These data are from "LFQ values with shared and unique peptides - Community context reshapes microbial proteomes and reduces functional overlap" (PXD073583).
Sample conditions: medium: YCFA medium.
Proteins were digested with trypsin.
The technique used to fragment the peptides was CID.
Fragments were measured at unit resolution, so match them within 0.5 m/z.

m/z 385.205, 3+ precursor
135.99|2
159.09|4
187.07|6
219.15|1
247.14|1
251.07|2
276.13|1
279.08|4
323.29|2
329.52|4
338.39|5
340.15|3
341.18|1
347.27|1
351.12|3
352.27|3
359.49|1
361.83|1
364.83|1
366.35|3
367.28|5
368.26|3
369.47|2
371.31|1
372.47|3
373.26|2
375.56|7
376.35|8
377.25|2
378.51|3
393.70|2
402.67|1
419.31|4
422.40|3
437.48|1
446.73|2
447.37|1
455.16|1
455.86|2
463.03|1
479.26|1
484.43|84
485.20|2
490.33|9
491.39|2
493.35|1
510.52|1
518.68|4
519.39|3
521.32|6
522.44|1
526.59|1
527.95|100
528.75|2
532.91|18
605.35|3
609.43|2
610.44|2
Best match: VSYEQKPFR
How sure: 0.99
PTMs: none
Cleavages seen: 5 of 8
Neutral mass: 1152.593 Da
Peak labels:
a2 159.09
b2 187.07
y5 2+ 338.39
y3 419.31
y7 2+ 484.43
b8 2+ 490.33
y8 2+ 527.95